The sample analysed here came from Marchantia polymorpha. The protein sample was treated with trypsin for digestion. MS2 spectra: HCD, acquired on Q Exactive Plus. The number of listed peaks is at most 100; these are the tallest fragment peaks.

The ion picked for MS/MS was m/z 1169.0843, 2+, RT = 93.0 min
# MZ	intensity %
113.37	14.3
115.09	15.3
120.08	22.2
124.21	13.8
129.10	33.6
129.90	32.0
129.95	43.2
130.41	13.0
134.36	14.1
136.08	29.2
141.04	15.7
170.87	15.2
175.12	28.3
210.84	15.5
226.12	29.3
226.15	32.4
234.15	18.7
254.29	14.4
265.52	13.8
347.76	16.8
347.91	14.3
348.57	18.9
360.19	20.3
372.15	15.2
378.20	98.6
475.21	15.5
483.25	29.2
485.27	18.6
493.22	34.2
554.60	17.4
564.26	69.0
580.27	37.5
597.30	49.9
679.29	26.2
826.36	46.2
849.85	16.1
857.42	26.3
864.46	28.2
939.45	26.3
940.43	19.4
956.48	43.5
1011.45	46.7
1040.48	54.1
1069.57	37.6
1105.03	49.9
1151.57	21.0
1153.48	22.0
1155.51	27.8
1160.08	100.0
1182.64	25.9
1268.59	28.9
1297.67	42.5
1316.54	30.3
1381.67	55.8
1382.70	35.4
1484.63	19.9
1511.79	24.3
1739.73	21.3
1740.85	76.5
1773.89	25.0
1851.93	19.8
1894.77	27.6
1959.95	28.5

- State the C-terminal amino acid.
  K = lysine.

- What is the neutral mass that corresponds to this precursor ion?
  2336.154 Da [(m/z − 1.00728) × 2].

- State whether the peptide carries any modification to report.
  Nope.

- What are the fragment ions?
  y2 234.15 | y4 378.20 | y5 493.22 | y6 564.26 | y7 679.29 | y8 826.36 | y9 939.45 | y10 1040.48 | y11 1155.51 | y12 1268.59 | y13 1381.67 | y16 1740.85 | y20(2+) 1105.03 | b2 226.15 | b4 483.25 | b5 597.30 | b7 857.42 | b8 956.48 | b9 1069.57 | b10 1182.64 | b11 1297.67 | b13 1511.79 | b15 1773.89 | b17 1959.95 | y1-H2O 129.10 | y4-H2O 360.19 | y5-H2O 475.21 | b5-NH3 580.27 | prec-H2O(2+) 1160.08 | int(PQ) 226.12 | imm(F) 120.08 | imm(Y) 136.08

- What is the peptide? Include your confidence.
  KPQENPYVLLDTIFDADGSSK
Certainty: 0.99